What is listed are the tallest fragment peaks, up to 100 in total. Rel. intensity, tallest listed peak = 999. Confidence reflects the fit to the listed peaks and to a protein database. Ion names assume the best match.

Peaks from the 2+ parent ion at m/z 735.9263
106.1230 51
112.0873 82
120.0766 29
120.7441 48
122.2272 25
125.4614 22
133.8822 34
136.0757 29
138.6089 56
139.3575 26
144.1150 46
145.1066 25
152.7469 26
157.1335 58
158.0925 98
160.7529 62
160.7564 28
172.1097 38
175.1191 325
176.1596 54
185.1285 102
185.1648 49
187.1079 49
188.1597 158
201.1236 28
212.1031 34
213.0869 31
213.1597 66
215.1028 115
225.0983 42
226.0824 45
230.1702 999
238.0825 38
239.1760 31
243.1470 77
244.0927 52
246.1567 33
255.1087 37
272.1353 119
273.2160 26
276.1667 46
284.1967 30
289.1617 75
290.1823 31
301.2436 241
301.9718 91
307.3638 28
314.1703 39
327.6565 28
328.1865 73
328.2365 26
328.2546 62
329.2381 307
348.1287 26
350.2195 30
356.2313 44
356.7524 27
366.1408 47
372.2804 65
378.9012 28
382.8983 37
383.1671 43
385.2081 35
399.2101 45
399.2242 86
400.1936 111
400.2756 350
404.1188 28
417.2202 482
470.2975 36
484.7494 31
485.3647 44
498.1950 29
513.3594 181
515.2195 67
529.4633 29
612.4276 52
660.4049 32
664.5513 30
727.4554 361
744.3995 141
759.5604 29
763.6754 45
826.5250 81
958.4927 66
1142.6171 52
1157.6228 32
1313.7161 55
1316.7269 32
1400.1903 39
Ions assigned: {"175.1191": "y1", "289.1617": "y2", "417.2202": "y3", "744.3995": "y6", "958.4927": "y8", "1142.6171": "y10", "329.2381": "b1", "400.2756": "b2", "513.3594": "b3", "612.4276": "b4", "727.4554": "b5", "826.5250": "b6", "158.0925": "y1-17", "272.1353": "y2-17", "399.2101": "y3-18", "400.1936": "y3-17", "515.2195": "y4-17", "301.2436": "a1", "372.2804": "a2", "485.3647": "a3", "157.1335": "int AI-28", "185.1285": "int AI", "185.1648": "int IV-28", "187.1079": "int VD-28", "213.1597": "int IV", "215.1028": "int VD", "244.0927": "int DQ", "284.1967": "int AIV", "314.1703": "int VDV", "328.1865": "int IVD", "399.2242": "int AIVD", "112.0873": "imm. R-17", "230.1702": "whole tag"}
Likeliest peptide: (+229.16)-VAIVDVIDQNR, probability 99%
Modifications: a TMT 6/10/11-plex tag on the N-terminus
Molecular formula: C61[13C]4H112N17[15N]O20
Intensity explained: 69%
Backbone bonds with an ion: 9 of 10
Measured neutral mass: 1469.838 Da
Cleavage: one end was not made by the enzyme

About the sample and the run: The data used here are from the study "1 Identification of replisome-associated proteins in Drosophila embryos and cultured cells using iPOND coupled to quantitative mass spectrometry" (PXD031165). Sampled organism(s): Drosophila melanogaster. Experimental condition: material: whole embryos; time: 3-5 h after egg laying (post-MZT); extract: iPOND streptavidin pull-down of EdU-labelled nascent chromatin; multiplexed conditions: EdU pulse and thymidine chase replicates. Proteolysis was carried out with trypsin. Fragmentation mode: HCD.